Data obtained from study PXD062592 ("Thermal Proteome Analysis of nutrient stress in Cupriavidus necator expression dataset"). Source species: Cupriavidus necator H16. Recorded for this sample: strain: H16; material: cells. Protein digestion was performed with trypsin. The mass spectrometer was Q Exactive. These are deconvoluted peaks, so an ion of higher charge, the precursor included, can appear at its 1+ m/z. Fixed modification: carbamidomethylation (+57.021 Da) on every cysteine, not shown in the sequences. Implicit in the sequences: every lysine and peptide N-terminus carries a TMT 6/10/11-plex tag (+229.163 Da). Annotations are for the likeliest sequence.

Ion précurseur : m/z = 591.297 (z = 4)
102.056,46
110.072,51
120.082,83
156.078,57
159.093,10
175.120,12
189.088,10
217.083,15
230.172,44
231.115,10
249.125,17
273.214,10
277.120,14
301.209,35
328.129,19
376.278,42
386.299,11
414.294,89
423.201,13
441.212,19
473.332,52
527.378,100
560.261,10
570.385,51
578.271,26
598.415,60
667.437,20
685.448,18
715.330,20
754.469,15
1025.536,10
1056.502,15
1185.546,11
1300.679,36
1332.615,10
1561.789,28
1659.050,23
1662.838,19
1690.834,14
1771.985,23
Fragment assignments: 156.078 = y1, 328.129 = y3, 441.212 = y4, 578.271 = y5, 715.330 = y6, 1056.502 = y9, 1185.546 = y10, 1332.615 = y11, 301.209 = b1, 414.294 = b2, 527.378 = b3, 598.415 = b4, 685.448 = b5, 423.201 = y4-H2O, 560.261 = y5-H2O, 667.437 = b5-H2O, 754.469 = b6-H2O, 273.214 = a1, 386.299 = a2, 189.088 = int SE-CO, 217.083 = int SE, 249.125 = int EF-CO, 277.120 = int EF, 102.056 = E immonium, 110.072 = H immonium, 120.082 = F immonium, 230.172 = whole tag
Putative peptide: ALLASSEEFENVQHHLGDH
Conf.: confident
Molecular formula: C100[13C]4H157N28[15N]O34; Calculated mass: 2361.1552 Da; Intensity explained: 72%; Backbone bonds with an ion: 13 of 18; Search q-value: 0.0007; Protein match: Dihydrolipoyl dehydrogenase (odhL, P52992); Organism: Cupriavidus necator; Measured neutral mass: 2361.159 Da; Peptide ends: one end was not made by the enzyme